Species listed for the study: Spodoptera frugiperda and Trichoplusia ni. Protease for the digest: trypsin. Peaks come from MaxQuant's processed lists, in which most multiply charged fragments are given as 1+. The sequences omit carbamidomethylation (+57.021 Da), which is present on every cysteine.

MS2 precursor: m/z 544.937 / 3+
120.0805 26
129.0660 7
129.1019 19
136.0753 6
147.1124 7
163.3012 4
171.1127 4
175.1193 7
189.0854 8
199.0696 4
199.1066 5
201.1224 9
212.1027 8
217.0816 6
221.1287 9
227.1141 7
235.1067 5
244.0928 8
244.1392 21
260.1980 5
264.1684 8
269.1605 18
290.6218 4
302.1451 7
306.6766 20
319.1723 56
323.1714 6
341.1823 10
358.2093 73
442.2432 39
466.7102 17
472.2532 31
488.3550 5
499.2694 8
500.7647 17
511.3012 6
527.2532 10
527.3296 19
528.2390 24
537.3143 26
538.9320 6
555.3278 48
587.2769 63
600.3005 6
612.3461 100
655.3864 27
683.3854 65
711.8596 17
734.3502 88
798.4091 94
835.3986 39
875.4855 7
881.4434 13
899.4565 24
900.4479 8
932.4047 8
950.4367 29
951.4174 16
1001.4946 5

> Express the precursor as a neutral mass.
That works out to 1631.789 Da: (m/z − 1.00728) × 3.

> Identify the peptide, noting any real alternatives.
- SRPTIGADTFDNPNK: confident

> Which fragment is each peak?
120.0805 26 Imm-F
129.0660 7 internal-GA
129.1019 19 y1-H2O
136.0753 6 unassigned
147.1124 7 y1
163.3012 4 unassigned
171.1127 4 internal-IG
175.1193 7 unassigned
189.0854 8 internal-DT-CO
199.0696 4 unassigned
199.1066 5 internal-PT
201.1224 9 unassigned
212.1027 8 internal-NP
217.0816 6 internal-DT
221.1287 9 unassigned
227.1141 7 b2-NH3
235.1067 5 unassigned
244.0928 8 internal-GAD
244.1392 21 b2
260.1980 5 unassigned
264.1684 8 unassigned
269.1605 18 b5-H2O++
290.6218 4 unassigned
302.1451 7 unassigned
306.6766 20 b6++
319.1723 56 unassigned
323.1714 6 unassigned
341.1823 10 y3-NH3
358.2093 73 y3
442.2432 39 b4
466.7102 17 y8-H2O++
472.2532 31 y4
488.3550 5 unassigned
499.2694 8 unassigned
500.7647 17 unassigned
511.3012 6 unassigned
527.2532 10 unassigned
527.3296 19 a5
528.2390 24 unassigned
537.3143 26 b5-H2O
538.9320 6 p-H2O+++
555.3278 48 b5
587.2769 63 y5
600.3005 6 unassigned
612.3461 100 b6
655.3864 27 a7
683.3854 65 b7
711.8596 17 unassigned
734.3502 88 y6
798.4091 94 b8
835.3986 39 y7
875.4855 7 unassigned
881.4434 13 b9-H2O
899.4565 24 b9
900.4479 8 unassigned
932.4047 8 y8-H2O
950.4367 29 y8
951.4174 16 unassigned
1001.4946 5 unassigned

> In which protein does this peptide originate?
GAS2-like protein pickled eggs (LOC118274467, A0A9R0DCB6, Spodoptera frugiperda), residues 622 to 636; number of other genes with the same peptide: 1.

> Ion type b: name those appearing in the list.
b2, b4, b5, b6, b7, b8 and b9.